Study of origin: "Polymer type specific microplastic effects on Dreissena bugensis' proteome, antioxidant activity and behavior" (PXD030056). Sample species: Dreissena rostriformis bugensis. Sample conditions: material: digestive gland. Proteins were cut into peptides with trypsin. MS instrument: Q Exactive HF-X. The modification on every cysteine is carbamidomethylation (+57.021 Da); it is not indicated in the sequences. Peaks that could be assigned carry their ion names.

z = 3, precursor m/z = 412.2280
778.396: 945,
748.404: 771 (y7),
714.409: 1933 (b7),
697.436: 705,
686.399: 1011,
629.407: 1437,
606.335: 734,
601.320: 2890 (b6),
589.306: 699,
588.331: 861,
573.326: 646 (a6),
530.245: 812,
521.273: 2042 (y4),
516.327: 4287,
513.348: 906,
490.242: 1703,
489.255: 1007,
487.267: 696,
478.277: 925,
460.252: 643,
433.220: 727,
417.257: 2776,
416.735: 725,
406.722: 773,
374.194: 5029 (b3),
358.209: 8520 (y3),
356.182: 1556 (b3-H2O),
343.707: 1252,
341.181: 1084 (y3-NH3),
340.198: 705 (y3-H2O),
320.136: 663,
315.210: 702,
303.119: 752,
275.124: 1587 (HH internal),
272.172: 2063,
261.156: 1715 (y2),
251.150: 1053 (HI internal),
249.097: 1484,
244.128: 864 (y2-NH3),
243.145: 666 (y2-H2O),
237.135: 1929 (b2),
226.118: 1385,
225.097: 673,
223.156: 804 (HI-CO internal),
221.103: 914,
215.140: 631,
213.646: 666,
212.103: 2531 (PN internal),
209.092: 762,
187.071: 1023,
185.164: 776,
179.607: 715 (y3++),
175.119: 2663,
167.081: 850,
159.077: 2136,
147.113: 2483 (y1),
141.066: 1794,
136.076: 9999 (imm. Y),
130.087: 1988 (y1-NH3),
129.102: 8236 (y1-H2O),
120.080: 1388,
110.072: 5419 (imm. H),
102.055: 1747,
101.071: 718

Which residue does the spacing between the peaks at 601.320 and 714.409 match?
Subtraction gives 113.089, which matches the residue mass of leucine or isoleucine (L/I) (113.084).

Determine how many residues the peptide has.
Residues: 11.

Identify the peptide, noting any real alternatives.
VHHIGGLYPNK
Match confidence: confident, 99%

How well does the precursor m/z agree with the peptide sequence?
The theoretical m/z is 412.2279, which gives an error of +0.3 ppm.

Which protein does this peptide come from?
Galectin (DPMN_096048, A0A9D4L801, Dreissena polymorpha), residues 183 to 193 (shared; other genes: 1).